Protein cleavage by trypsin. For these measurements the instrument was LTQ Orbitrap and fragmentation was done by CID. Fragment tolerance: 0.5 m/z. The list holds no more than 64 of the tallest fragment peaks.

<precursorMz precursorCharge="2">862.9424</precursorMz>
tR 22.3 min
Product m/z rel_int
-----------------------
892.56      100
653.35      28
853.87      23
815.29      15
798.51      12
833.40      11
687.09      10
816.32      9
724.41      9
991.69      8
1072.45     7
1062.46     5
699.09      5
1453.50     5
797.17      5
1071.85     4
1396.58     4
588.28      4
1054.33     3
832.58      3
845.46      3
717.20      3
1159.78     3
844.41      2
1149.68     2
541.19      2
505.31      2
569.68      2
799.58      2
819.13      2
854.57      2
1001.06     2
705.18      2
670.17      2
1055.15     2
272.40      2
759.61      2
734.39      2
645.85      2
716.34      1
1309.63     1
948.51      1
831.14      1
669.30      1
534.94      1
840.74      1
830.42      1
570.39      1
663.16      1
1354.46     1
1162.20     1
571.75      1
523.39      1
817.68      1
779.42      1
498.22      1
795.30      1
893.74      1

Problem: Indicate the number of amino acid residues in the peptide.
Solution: It contains 18 residues.

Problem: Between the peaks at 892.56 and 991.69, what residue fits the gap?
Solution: Difference 99.13, in line with valine (V) (residue mass 99.07).

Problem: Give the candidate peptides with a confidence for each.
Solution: QSISC[+57.0215]SAVPAAPGGAVPR (confident)

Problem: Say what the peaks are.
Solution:
| m/z | ion |
|---|---|
| 653.35 | y7 |
| 699.09 | y15²⁺ |
| 717.20 | b7-NH3 |
| 724.41 | y8 |
| 815.29 | b8-H2O |
| 833.40 | b8 |
| 853.87 | precursor-H2O²⁺ |
| 892.56 | y10 |
| 893.74 | y10+i |
| 991.69 | y11 |
| 1054.33 | b11-H2O |
| 1055.15 | b11-H2O+i |
| 1062.46 | y12 |
| 1072.45 | b11 |
| 1149.68 | y13 |
| 1396.58 | y15 |
| 1453.50 | b16 |

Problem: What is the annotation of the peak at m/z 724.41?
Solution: The peak at m/z 724.41 comes from y8, that is, the last 8 residues (APGGAVPR), charge 1+.

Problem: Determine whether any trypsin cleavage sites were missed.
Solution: There are none.

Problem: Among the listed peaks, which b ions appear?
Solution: b8, b11 and b16.

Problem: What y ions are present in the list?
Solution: y7, y8, y10, y11, y12, y13 and y15.